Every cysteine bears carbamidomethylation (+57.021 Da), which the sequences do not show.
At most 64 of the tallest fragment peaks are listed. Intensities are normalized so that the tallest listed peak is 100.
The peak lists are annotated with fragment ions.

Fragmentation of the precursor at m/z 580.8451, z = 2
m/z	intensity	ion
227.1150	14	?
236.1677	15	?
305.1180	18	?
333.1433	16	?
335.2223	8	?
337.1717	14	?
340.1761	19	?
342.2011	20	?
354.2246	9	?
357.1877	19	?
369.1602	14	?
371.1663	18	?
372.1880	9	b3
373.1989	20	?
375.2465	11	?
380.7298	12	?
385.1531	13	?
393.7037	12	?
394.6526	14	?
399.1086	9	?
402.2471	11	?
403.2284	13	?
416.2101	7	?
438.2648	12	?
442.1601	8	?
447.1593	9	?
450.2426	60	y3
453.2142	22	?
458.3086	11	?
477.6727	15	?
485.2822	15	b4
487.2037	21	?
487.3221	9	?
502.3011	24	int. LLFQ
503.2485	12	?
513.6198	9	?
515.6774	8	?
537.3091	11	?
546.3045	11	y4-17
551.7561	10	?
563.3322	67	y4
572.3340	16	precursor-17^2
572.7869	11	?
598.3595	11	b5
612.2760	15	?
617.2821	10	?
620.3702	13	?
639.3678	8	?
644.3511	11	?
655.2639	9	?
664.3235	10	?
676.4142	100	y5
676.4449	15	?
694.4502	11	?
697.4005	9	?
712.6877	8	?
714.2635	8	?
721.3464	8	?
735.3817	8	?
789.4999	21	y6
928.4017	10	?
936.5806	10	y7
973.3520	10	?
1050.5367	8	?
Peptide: (-17.03)-QIFILLFQR
Reliability: 99%
Alternatives: none
Modifications: cyclisation to pyroglutamate on the N-terminus
Molecular formula: C58H89N13O12
Monoisotopic mass: 1159.6754 Da
Precursor error: +0.2 ppm
Bonds covered: 5 of 8
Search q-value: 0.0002
Source protein: Exportin-2 (CSE1L, P55060)
Protein positions: 769-777
Protein's organism: Homo sapiens
Measured neutral mass: 1159.676 Da
Residues whose order the peaks leave open: Q1-I2, F7-R9

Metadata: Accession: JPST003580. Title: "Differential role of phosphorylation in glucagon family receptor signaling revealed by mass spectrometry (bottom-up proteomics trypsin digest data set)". Species of origin: Homo sapiens. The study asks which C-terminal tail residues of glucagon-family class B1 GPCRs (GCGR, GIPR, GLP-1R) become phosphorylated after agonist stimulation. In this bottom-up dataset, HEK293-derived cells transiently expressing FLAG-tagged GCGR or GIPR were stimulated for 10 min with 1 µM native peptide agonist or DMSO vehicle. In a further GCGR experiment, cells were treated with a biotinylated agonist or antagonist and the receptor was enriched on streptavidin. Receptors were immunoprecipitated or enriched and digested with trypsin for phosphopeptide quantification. FreeStyle 293-F lysates; anti-FLAG (or streptavidin) enrichment on AssayMap Bravo; reduction, alkylation, trypsin/Lys-C digest; nanoElute C18 80 min gradient on timsTOF Pro, DDA-PASEF and DIA-PASEF; Mascot search and Skyline quantification. The sample: strain: FreeStyle 293-F; material: cells; treatment: vehicle (DMSO); time: 10 min. Peptides were produced with trypsin as the protease.